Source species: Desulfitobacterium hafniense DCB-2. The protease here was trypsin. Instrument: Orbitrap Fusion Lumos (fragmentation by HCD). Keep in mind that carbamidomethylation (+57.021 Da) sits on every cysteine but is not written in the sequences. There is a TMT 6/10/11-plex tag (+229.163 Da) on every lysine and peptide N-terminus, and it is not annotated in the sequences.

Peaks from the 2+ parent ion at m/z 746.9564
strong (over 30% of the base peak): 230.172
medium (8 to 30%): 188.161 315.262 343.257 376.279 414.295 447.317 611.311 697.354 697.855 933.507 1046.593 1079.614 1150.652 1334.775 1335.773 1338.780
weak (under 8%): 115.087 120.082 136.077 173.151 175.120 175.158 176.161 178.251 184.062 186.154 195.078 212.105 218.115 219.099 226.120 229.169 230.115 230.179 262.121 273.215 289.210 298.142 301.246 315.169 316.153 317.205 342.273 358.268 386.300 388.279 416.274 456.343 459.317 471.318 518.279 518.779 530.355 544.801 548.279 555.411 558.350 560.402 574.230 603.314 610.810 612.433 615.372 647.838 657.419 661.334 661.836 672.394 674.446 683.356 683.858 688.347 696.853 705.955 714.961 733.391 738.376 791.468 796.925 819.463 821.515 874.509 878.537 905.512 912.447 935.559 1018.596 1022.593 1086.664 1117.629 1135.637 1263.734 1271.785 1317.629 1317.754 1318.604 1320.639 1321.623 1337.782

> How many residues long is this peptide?
Length: 11 residues.

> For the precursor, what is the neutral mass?
1491.898 Da, where the mass equals 2 times (m/z − 1.00728).

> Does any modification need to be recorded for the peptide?
No, none to report.

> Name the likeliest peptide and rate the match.
IAGSGGFNLAK
Estimated confidence: secure, 99%
Next best: none

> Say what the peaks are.
376.28,y1+
447.32,y2+
560.40,y3+
674.45,y4+
821.52,y5+
878.54,y6+
935.56,y7+
1022.59,y8+
1079.61,y9+
1150.65,y10+
343.26,b1+
414.30,b2+
471.32,b3+
558.35,b4+
615.37,b5+
672.39,b6+
819.46,b7+
933.51,b8+
1046.59,b9+
1117.63,b10+
358.27,y1-H2O+
657.42,y4-NH3+
315.26,a1+
386.30,a2+
530.36,a4+
791.47,a7+
905.51,a8+
1018.60,a9+
262.12,internal-GGF
120.08,F immonium
230.17,intact tag

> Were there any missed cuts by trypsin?
Count: 0.

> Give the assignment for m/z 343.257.
The peak at m/z 343.257 is assigned to b1+, which represents the first residue (I), charge 1+.